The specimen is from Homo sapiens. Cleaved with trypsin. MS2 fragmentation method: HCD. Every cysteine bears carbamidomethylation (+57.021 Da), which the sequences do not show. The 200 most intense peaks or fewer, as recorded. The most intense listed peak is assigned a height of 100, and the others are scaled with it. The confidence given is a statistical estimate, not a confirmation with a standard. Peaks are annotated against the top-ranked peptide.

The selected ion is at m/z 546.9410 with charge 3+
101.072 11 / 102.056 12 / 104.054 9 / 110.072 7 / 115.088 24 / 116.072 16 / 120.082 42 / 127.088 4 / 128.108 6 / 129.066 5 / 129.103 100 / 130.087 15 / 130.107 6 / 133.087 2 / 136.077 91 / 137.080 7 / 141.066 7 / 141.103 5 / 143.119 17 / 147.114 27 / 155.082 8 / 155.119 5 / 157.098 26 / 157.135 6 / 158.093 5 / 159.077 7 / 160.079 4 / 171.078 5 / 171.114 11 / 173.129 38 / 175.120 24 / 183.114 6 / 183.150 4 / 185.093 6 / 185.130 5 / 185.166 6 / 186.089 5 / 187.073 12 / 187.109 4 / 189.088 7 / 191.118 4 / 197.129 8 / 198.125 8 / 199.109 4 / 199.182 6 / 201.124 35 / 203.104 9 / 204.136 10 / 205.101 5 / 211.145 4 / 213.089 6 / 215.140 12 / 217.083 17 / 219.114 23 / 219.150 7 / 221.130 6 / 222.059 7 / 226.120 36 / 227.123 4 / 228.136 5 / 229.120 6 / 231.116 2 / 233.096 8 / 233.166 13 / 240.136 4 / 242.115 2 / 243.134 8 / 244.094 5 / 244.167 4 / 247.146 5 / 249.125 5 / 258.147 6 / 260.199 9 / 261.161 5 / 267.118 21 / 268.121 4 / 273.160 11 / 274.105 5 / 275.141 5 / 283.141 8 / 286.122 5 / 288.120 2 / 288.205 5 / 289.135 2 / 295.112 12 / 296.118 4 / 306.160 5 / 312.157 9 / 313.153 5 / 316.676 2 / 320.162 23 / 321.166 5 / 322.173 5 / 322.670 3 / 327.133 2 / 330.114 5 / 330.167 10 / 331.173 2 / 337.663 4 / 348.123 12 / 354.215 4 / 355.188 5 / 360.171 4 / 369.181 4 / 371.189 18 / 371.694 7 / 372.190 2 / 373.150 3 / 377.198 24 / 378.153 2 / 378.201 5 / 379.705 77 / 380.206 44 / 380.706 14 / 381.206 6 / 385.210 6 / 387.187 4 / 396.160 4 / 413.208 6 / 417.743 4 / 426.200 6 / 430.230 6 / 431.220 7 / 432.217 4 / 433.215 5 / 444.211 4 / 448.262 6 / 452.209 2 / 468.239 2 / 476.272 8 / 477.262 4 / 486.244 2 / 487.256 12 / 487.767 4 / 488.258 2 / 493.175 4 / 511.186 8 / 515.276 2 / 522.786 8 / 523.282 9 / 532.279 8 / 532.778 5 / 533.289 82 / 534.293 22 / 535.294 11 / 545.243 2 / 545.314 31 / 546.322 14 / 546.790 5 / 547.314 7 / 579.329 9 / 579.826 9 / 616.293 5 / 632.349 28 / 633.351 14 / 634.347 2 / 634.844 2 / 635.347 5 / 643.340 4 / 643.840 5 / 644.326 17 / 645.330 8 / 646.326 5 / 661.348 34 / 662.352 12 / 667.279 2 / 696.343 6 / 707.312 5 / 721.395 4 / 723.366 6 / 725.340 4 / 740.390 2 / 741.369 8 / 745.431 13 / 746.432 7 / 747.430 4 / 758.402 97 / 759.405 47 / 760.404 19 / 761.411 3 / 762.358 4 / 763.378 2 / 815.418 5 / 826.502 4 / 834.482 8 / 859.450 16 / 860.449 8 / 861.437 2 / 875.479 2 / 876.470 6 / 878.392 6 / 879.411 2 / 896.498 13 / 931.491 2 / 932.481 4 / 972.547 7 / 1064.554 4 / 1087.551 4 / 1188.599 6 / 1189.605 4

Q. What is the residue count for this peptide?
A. Number of residues: 15.

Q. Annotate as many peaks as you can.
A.
129.10,a2
758.40,y7
136.08,imm(Y)
533.29,y5
379.71,y7++
759.41,y7 iso1
380.21,y7++ iso1
226.12,internal PQ
201.12,internal DI-CO
661.35,y6
157.10,b2
377.20,y3
175.12,y1
320.16,b3
534.29,y5 iso1
267.12,internal YM-CO
760.40,y7 iso2
371.19,y7-NH3++
143.12,internal VA-CO
644.33,y6-NH3
217.08,internal TD
859.45,y8
380.71,y7++ iso2
295.11,internal YM
348.12,internal MTD
662.35,y6 iso1
215.14,internal IT
535.29,y5 iso2
101.07,imm(Q)
171.11,internal VA
330.17,internal TDI
312.16,internal TDI-H2O
104.05,imm(M)
283.14,internal PQG
476.27,y4
511.19,internal YMTD
198.13,internal PQ-CO
197.13,internal IT-H2O
860.45,y8 iso1
645.33,y6-NH3 iso1
233.10,internal MT
741.37,y7-NH3
371.69,y7-NH3++ iso1
189.09,internal TD-CO
137.08,imm(Y) iso1
130.11,a2 iso1
430.23,y8++
229.12,internal DI
381.21,y7++ iso3
321.17,b3 iso1
186.09,internal QG
378.20,y3 iso1
158.09,y1-NH3
205.10,internal MT-CO
228.14,internal GVA
306.16,y2
330.11,internal MTD-H2O
268.12,internal YM-CO iso1
762.36,b7-H2O
199.11,internal TP
360.17,y3-NH3
296.12,internal YM iso1
227.12,internal PQ iso1
396.16,internal YMT
761.41,y7 iso3
378.15,internal YMT-H2O
331.17,internal TDI iso1
667.28,b6
289.14,y2-NH3

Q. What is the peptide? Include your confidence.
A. GVYMTDITPQGVAMR
Estimated confidence: 0.99
Also possible: none close

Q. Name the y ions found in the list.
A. y1, y2, y3, y4, y5, y6, y7 and y8.